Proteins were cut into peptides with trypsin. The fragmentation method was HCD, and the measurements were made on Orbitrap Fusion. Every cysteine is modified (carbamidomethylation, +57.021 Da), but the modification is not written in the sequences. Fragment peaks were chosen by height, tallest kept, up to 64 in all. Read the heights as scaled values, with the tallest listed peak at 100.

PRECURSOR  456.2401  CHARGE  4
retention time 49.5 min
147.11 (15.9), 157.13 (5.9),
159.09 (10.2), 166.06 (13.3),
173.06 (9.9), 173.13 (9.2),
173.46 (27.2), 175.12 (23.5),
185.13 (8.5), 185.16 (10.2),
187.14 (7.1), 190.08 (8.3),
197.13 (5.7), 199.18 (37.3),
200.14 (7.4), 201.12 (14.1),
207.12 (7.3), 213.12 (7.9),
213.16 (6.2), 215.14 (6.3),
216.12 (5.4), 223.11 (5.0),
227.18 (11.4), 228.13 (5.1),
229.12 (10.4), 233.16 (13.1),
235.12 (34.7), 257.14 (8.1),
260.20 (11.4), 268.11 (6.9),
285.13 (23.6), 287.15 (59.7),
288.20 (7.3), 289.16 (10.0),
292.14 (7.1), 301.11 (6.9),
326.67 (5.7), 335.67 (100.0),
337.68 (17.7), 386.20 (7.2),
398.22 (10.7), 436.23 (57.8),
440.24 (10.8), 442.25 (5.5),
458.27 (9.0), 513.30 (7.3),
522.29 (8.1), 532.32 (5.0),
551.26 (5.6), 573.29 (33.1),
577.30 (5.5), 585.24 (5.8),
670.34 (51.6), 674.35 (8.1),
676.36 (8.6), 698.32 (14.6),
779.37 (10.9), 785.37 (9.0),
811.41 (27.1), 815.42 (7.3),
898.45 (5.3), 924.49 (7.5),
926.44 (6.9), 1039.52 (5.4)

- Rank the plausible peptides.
  #1 ILFHGENILDPHFNR - 99%

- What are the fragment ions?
  335.67 y_5(2+), 287.15 y_4(2+), 436.23 y_3, 670.34 y_5, 199.18 a_2, 235.12 internal-PH, 573.29 y_4, 811.41 b_7, 285.13 internal-FH, 175.12 y_1, 201.12 internal-LD-CO, 227.18 b_2, 398.22 internal-LFH, 229.12 internal-LD, 785.37 y_6, 257.14 internal-FH-CO, 924.49 b_8, 200.14 internal-NI-CO, 207.12 internal-PH-CO, 301.11 internal-GEN, 898.45 y_7, 228.13 internal-NI